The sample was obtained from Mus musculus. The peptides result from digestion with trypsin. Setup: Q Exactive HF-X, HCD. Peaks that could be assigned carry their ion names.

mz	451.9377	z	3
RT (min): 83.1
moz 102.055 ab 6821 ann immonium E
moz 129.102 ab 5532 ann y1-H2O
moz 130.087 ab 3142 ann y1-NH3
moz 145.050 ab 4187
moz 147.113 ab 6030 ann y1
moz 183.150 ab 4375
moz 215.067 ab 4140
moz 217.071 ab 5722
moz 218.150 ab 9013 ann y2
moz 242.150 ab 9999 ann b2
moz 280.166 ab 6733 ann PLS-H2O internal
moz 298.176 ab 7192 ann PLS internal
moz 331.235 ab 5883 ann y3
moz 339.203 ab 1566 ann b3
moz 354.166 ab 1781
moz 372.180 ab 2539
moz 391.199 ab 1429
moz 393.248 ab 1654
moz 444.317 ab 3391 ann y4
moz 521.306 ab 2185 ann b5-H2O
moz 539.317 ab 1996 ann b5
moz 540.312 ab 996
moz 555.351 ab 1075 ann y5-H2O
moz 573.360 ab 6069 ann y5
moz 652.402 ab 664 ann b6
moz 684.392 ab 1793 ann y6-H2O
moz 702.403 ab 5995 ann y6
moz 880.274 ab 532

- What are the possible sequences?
  IQPLSLEELLAK (very strong, 99%)

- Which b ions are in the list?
  b2, b3, b5 and b6.

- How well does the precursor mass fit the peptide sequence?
  -0.2 ppm, based on a calculated m/z of 451.9378.